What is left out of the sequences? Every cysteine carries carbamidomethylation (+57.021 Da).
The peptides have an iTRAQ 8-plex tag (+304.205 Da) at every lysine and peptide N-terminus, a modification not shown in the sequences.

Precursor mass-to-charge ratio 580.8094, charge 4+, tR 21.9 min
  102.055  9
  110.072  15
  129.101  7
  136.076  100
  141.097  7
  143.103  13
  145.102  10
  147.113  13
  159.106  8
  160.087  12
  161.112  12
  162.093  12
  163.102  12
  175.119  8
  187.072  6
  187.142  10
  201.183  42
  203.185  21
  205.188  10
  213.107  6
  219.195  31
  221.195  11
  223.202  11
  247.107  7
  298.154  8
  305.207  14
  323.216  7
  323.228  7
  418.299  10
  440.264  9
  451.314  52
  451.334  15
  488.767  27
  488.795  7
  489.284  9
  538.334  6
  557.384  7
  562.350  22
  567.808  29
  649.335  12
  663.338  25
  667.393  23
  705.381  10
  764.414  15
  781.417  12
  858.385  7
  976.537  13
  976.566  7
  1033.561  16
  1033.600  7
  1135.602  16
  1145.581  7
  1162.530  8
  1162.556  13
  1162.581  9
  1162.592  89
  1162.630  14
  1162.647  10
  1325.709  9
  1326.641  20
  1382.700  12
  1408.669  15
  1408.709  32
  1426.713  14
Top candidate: LRTEGDGEYTLNSEK
Match confidence: 0.99
Runners-up: none found
Calculated monoisotopic mass: 2319.2168 Da | Precursor mass error: -3.6 ppm | Share of listed intensity explained: 45% | Cleavages seen: 8 of 14 | Neutral mass: 2319.208 Da
What each peak is: 136.08: imm. Y | 1162.59: b8 | 451.31: y1 | 1408.71: b10-H2O | 488.77: b6^2 | 663.34: b9^2 | 667.39: y3 | 562.35: y2-H2O | 1033.56: b7 | 764.41: y4-NH3 | 1426.71: b10 | 976.54: b6 | 418.30: b1 | 102.06: imm. E | 489.28: y6-H2O^2 | 1145.58: b8-NH3 | 187.07: internal EG

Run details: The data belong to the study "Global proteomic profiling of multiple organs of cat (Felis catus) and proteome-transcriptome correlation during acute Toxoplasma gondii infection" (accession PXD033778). The sample was sourced from Felis catus. Conditions of this sample: time: 7 days post-infection. Cleaved with trypsin. Mass spectrometer used: TripleTOF 5600.